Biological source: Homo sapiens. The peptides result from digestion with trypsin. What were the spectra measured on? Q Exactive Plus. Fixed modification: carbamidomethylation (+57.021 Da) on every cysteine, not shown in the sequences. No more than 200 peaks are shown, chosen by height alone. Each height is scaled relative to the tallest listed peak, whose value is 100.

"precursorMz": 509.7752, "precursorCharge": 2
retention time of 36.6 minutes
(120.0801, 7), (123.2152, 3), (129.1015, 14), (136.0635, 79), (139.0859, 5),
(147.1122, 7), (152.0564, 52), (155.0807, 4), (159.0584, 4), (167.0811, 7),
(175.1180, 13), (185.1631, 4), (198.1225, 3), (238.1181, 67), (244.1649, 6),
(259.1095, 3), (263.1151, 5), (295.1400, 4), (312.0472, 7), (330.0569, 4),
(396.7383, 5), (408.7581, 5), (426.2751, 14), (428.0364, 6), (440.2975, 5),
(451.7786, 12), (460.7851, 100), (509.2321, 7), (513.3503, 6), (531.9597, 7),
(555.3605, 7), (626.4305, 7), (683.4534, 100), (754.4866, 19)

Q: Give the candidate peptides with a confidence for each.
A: S[+79.9663]PAGLLRPK, 99%

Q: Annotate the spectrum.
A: 147.1122 (y1) | 244.1649 (y2) | 513.3503 (y4) | 626.4305 (y5) | 683.4534 (y6) | 754.4866 (y7) | 426.2751 (y8 2+) | 129.1015 (y1-H2O) | 167.0811 (b2-H3PO4) | 238.1181 (b3-H3PO4) | 295.1400 (b4-H3PO4) | 460.7851 (precursor-H3PO4 2+) | 440.2975 (internal-GLLR)

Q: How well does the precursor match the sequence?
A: Calc. m/z 509.7759, error -1.4 ppm.

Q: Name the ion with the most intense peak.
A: The peak at m/z 460.7851 is assigned to precursor-H3PO4 2+, which represents the whole peptide after loss of phosphoric acid.

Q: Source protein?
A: Trinucleotide repeat-containing gene 18 protein (TNRC18, O15417), residues 1925 to 1933.

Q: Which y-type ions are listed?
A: y1, y2, y4, y5, y6, y7 and y8.